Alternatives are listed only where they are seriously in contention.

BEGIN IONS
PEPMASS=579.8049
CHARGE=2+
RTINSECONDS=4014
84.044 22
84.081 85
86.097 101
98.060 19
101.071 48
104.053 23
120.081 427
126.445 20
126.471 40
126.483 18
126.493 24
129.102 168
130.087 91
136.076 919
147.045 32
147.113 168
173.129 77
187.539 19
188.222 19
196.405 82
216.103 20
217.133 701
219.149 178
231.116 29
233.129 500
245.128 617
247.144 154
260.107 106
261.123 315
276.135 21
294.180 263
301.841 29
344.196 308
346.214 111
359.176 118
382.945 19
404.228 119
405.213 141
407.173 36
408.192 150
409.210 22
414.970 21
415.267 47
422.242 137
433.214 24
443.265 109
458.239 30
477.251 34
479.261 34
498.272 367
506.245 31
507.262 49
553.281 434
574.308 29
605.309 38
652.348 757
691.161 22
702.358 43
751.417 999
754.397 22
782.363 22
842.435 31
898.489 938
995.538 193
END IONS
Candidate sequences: {"YPFVVMQFK": "very strong"}
PTMs: none | Mass error: +0.8 ppm | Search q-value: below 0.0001 | Residues the ladder does not order: none
Assignments: 84.044 [Q-NH3 immonium], 84.081 [K-NH3 immonium], 101.071 [Q immonium], 104.053 [M immonium], 120.081 [F immonium], 129.102 [y1-H2O], 130.087 [y1-NH3], 136.076 [Y immonium], 147.113 [y1], 217.133 [internal PF-CO], 219.149 [internal FV-CO], 231.116 [internal VM], 233.129 [a2], 245.128 [internal PF], 247.144 [internal FV], 260.107 [internal MQ], 261.123 [b2], 276.135 [internal QF], 294.180 [y2], 344.196 [internal PFV], 346.214 [internal FVV], 359.176 [internal VMQ], 404.228 [y3-H2O], 405.213 [y3-NH3], 407.173 [internal MQF], 408.192 [b3], 422.242 [y3], 443.265 [internal PFVV], 477.251 [internal FVVM], 498.272 [y8++], 506.245 [internal VMQF], 507.262 [b4], 553.281 [y4], 574.308 [internal PFVVM], 652.348 [y5], 751.417 [y6], 898.489 [y7], 995.538 [y8]

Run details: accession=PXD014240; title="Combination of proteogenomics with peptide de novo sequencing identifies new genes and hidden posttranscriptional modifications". organism=Sordaria macrospora. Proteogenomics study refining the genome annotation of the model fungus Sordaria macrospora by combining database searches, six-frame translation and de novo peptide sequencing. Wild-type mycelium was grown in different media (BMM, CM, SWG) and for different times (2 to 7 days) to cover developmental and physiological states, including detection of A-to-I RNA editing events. Sample details: strain: R19027 (wild type); genotype: wild type; genome: PRJNA391581; material: mycelium; time: 7 days; medium: BMM liquid medium; method: trypsin digestion, pH 8. Peptides were generated by digestion with trypsin.